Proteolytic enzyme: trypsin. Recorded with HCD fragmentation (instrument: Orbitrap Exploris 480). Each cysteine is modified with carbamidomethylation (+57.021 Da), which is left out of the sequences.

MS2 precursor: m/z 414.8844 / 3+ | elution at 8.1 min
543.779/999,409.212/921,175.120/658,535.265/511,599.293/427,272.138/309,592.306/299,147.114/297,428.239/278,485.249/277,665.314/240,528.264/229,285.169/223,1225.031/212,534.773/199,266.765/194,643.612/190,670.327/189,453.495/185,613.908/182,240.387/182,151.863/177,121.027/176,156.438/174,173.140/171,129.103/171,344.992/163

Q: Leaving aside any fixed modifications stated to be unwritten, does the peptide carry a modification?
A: No, none to report.

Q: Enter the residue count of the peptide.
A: 10 residues long.

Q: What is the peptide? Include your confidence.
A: RQEANAQNRR
Reliability: 99%

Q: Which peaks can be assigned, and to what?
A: 175.120 (y1+), 285.169 (b2+), 409.212 (parent-NH3+++), 428.239 (y3-NH3+), 485.249 (b4+), 534.773 (b9++), 535.265 (y9-NH3++), 543.779 (y9++), 599.293 (b5+), 670.327 (b6+)